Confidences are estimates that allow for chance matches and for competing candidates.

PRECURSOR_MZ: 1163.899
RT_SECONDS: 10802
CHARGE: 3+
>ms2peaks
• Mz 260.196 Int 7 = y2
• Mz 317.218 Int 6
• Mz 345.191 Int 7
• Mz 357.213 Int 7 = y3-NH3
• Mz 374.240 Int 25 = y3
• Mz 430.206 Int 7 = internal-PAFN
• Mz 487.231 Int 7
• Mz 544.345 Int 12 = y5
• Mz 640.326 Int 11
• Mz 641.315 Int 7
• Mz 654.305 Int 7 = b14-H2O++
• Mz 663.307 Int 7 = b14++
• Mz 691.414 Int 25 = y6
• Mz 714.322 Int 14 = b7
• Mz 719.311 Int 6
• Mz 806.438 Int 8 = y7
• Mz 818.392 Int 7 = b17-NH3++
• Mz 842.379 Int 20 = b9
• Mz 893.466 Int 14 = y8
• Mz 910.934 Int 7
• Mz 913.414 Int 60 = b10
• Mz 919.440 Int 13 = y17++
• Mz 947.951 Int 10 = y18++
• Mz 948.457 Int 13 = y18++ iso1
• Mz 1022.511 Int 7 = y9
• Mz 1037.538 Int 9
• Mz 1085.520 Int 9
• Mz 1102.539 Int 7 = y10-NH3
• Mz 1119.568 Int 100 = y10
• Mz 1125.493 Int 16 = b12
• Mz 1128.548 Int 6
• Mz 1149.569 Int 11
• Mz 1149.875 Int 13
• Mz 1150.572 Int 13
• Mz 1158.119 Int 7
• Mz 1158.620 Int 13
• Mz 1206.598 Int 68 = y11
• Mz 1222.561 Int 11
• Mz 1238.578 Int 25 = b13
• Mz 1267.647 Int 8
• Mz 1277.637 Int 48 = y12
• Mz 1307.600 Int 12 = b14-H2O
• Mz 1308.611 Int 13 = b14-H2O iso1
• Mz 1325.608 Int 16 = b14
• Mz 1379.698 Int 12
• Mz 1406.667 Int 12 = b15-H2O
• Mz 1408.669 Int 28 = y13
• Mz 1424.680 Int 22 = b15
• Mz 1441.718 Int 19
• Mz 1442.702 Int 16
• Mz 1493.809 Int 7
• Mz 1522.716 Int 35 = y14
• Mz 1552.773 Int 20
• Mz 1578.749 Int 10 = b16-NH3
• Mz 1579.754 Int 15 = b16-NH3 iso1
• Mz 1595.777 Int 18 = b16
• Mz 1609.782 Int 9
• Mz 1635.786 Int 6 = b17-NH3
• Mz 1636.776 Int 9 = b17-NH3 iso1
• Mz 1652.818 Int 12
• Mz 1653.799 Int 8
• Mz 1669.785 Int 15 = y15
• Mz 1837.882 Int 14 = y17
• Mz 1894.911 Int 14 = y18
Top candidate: GSEVGFHGAAPDISVK(carb)GPAFNMASPESDFGINLK
Conf.: almost certain
Other contenders: none found
Monoisotopic mass: 3488.6671 Da; Share of listed intensity explained: 75%; Bond coverage: 22 of 33; From protein: Neuroblast differentiation-associated protein AHNAK (AHNAK, Q09666); Residues: 5529-5562; Organism: Homo sapiens; Observed mass: 3488.675 Da

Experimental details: Taxonomy: Homo sapiens. Proteins were cut into peptides with trypsin. The method of fragmentation was HCD.